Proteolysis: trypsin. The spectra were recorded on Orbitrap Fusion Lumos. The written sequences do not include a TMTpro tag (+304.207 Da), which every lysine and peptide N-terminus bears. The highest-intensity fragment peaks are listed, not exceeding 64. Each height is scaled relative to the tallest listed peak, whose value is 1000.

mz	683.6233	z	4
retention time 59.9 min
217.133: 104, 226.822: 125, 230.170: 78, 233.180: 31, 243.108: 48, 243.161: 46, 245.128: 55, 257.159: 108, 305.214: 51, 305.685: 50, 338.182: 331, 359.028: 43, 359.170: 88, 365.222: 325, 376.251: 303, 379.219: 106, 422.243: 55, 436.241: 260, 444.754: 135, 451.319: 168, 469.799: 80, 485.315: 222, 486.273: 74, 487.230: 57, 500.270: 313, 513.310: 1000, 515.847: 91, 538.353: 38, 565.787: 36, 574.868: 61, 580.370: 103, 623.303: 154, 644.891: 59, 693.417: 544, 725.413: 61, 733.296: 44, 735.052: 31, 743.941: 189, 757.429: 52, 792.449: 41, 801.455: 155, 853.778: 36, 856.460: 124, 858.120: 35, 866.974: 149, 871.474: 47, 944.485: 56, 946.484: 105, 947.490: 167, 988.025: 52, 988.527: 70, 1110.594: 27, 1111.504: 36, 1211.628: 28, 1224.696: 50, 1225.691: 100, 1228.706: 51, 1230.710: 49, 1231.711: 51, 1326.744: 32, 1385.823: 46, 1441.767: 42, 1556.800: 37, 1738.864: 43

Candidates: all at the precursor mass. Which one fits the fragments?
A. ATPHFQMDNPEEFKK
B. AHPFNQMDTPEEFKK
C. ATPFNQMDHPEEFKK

The answer is B.

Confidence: 99%
Explained peaks: 217.133 -> internal PF-CO, 243.108 -> internal NQ, 245.128 -> internal PF, 257.159 -> b2++, 305.214 -> tag ion, 305.685 -> b3++, 359.170 -> internal PFN, 376.251 -> b1, 379.219 -> b4++, 436.241 -> b5++, 451.319 -> y1, 485.315 -> a2, 487.230 -> internal PFNQ, 500.270 -> b6++, 513.310 -> b2, 515.847 -> y3++, 565.787 -> b7++, 580.370 -> y4++, 623.303 -> b8++, 644.891 -> y5++, 693.417 -> y6++, 733.296 -> internal PFNQMD, 743.941 -> y7++, 757.429 -> b4, 792.449 -> y8-H2O++, 801.455 -> y8++, 866.974 -> y9++, 871.474 -> b5, 988.025 -> y11++, 988.527 -> y11++ iso1, 1385.823 -> y6